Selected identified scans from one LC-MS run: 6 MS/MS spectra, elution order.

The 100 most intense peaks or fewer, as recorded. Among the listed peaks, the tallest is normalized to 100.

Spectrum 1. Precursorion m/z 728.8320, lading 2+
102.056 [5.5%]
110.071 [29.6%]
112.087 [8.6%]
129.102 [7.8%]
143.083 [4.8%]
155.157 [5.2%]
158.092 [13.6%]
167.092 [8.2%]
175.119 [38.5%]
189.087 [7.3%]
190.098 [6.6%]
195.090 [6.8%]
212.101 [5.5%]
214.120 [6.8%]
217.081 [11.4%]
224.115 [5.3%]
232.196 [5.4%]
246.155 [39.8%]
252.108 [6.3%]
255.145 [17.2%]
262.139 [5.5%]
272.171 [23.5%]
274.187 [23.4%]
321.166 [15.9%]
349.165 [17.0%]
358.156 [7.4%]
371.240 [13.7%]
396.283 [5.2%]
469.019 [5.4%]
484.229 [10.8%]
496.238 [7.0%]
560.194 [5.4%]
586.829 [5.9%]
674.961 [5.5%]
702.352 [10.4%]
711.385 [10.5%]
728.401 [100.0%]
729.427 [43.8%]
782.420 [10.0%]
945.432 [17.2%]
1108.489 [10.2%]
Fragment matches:
y2+ 246.155
y1+ 175.119
H immonium 110.071
y11+ 945.432
b4+ 349.165
a4+ 321.166
y1-NH3+ 158.092
y8+ 702.352
y12+ 1108.489
R-NH3 immonium 112.087
int(GGH) 252.108
b3+ 212.101
Putative peptide: PGGHYAGDLGGGGDAR - 90%

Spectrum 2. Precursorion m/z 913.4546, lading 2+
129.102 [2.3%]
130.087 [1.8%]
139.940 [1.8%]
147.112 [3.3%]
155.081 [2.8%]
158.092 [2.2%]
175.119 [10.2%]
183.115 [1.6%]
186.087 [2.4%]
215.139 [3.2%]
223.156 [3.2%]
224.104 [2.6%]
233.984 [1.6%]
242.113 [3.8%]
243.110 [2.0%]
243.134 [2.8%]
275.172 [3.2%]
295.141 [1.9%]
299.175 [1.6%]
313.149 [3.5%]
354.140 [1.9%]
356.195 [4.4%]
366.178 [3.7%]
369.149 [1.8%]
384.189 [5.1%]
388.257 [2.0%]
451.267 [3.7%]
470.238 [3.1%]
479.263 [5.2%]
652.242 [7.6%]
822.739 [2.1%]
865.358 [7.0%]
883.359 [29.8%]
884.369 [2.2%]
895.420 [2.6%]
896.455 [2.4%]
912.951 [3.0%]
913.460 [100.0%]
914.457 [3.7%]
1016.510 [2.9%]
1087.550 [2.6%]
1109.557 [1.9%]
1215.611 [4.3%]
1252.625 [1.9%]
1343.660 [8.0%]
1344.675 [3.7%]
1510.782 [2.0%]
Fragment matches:
p++ 913.460
y1+ 175.119
y17+ 1343.660
b5+ 384.189
a5+ 356.195
y15+ 1215.611
b3+ 242.113
y17+ isotope 1344.675
b5-H2O+ 366.178
b4+ 313.149
y12+ 1016.510
b2+ 155.081
b3-H2O+ 224.104
y13+ 1087.550
int(GAG) 186.087
y1-NH3+ 158.092
int(AGGG) 243.110
b4-H2O+ 295.141
Putative peptide: PGSAAVGAGAAGGGGSAGTSPIR - 90%

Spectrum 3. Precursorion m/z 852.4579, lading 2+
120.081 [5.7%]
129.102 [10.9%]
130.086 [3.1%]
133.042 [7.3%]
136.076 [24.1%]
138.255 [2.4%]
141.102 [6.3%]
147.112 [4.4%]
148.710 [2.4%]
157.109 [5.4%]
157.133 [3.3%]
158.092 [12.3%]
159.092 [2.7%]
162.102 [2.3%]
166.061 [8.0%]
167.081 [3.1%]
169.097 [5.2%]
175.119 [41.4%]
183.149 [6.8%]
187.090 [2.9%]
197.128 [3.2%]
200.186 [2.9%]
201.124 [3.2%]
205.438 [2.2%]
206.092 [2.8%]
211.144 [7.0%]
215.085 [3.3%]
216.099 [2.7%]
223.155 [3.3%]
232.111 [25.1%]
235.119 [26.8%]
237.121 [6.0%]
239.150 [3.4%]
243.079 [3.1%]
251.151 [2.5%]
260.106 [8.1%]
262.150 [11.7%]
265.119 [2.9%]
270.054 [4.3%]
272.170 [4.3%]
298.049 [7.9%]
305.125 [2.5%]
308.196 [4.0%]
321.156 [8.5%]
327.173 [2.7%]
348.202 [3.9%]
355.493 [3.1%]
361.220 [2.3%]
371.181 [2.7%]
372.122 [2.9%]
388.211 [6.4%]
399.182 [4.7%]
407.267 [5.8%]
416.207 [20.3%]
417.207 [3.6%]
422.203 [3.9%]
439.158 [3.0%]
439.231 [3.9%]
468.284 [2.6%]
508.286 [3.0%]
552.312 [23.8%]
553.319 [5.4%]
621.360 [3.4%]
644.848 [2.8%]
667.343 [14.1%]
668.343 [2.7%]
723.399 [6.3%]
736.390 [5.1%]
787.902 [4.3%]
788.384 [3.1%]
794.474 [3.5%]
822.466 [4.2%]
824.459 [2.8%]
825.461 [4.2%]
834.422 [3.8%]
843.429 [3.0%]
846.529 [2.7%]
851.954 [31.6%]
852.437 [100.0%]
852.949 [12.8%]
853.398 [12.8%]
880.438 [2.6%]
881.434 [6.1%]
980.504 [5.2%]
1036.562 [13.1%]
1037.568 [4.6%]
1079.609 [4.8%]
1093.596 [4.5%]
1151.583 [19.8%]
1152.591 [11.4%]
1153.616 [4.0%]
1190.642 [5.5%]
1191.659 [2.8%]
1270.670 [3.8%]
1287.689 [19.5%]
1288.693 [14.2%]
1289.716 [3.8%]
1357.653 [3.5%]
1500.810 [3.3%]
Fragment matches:
y1+ 175.119
p++ 851.954
a2+ 232.111
Y immonium 136.076
y4+ 552.312
b3+ 416.207
b10+ 1151.583
y11+ 1287.689
y11+ isotope 1288.693
y5+ 667.343
b9+ 1036.562
y1-NH3+ 158.092
b10+ isotope 1152.591
y2-NH3+ 321.156
b2+ 260.106
a1+ 133.042
int(PL) 211.144
int(PL-CO) 183.149
a3+ 388.211
b6+ 723.399
y7+ 881.434
int(PPLV) 407.267
y10+ 1190.642
y4+ isotope 553.319
y1-H2O+ 157.109
y8+ 980.504
b3-NH3+ 399.182
b9+ isotope 1037.568
y9+ 1093.596
b7+ 822.466
int(PPL) 308.196
y3+ 439.231
y3-NH3+ 422.203
y11-NH3+ 1270.670
b3+ isotope 417.207
a7+ 794.474
int(PPLVVD) 621.360
p-NH3++ 843.429
int(TY) 265.119
y5+ isotope 668.343
Putative peptide: C(cam)VRPPLVVDDITYR via the M+1 peak - 99%

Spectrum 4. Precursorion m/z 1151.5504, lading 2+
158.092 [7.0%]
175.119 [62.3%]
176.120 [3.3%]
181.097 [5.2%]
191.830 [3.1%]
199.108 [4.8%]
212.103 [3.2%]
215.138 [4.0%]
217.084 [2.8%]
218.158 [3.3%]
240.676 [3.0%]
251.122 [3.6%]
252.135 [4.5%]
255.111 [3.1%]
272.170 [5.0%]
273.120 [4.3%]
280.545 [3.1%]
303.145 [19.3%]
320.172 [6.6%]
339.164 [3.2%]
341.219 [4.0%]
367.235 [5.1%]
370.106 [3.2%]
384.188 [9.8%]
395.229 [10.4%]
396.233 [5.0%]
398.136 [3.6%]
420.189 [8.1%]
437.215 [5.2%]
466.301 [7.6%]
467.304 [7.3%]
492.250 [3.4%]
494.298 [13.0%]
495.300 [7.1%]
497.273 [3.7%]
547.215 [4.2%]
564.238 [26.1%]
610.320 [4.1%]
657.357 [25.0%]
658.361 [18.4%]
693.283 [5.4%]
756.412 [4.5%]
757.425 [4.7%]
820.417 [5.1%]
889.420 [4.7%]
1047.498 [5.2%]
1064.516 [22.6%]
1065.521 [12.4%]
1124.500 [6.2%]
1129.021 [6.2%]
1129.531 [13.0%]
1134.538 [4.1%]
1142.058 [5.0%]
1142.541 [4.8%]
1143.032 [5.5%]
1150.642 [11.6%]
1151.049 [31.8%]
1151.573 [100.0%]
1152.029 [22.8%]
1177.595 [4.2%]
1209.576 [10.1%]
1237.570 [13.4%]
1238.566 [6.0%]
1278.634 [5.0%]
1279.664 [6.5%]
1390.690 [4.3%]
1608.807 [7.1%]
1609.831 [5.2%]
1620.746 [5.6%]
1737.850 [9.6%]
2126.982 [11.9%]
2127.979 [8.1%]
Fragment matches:
y1+ 175.119
p++ 1151.049
b4+ 564.238
y9+ 1064.516
b2-NH3+ 303.145
b10+ 1237.570
y9+ isotope 1065.521
b18+ 2126.982
a10+ 1209.576
int(PTAN) 384.188
y15+ 1737.850
b18+ isotope 2127.979
y3-NH3+ 420.189
y14+ 1608.807
y1-NH3+ 158.092
b2+ 320.172
b9+ 1124.500
b10+ isotope 1238.566
b14+ 1620.746
b5+ 693.283
y3+ 437.215
int(PT-H2O) 181.097
y9-NH3+ 1047.498
y11+ 1278.634
p-NH3++ 1142.541
int(PT) 199.108
y2-NH3+ 273.120
y10+ 1177.595
b4-NH3+ 547.215
int(TL) 215.138
int(PTANI) 497.273
y1+ isotope 176.120
Putative peptide: YREDETTQTLPTANIMFDR via the M+1 peak - 99%

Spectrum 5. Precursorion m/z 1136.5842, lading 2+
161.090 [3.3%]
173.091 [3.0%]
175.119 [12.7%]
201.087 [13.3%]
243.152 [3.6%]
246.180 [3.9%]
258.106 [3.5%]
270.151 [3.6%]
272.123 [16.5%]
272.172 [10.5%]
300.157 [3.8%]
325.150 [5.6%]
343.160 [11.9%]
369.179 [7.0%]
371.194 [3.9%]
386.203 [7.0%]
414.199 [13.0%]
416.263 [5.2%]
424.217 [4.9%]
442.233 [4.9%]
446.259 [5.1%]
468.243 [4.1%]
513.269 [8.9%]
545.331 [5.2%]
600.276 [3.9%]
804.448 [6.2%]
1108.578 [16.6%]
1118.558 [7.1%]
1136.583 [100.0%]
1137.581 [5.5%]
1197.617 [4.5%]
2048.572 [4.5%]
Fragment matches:
b3+ 272.123
b5+ 414.199
b4+ 343.160
b6+ 513.269
a5+ 386.203
y8+ 804.448
b4-H2O+ 325.150
y5+ 545.331
y4+ 446.259
y2+ 246.180
int(EAAV) 371.194
int(IDA) 300.157
int(DAA) 258.106
Putative peptide: AAEAAVIDAAGGEANGVTSAVEAVK via the M+1 peak - 85%; AAEAAVIDAAGGEAN(deam)GVTSAVEAVK - 5%

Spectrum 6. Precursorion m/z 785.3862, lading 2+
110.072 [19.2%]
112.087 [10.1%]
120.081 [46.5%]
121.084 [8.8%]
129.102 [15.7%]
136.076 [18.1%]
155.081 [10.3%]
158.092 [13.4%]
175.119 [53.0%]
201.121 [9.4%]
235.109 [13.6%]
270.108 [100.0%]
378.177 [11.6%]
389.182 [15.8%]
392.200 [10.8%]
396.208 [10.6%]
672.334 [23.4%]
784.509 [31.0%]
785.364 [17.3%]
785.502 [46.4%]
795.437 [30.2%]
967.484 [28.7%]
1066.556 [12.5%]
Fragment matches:
b3+ 270.108
y1+ 175.119
F immonium 120.081
y7+ 795.437
y9+ 967.484
Y immonium 136.076
int(FS) 235.109
y1-NH3+ 158.092
y10+ 1066.556
y3-NH3+ 378.177
b2+ 155.081
R-NH3 immonium 112.087
int(TV) 201.121
F immonium isotope 121.084
Putative peptide: PGDFSVGDTVSIYGR - 90%

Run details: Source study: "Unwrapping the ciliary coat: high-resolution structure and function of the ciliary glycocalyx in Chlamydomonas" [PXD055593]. The sample originates from Chlamydomonas reinhardtii. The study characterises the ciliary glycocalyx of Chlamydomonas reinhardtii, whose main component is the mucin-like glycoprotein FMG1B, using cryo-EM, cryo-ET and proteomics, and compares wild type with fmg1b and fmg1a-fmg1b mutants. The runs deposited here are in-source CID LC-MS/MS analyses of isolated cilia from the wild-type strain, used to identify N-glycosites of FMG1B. Isolated cilia lysed in Tris/SDS buffer with sonication, 60 µg protein digested with trypsin and desalted; nano-LC on a 50 cm C18 column, Q Exactive HF, in-source collision-induced dissociation MS/MS for N-glycopeptide identification. For digestion, trypsin was used. The peptide ions were fragmented by HCD; the mass spectrometer was Q Exactive HF.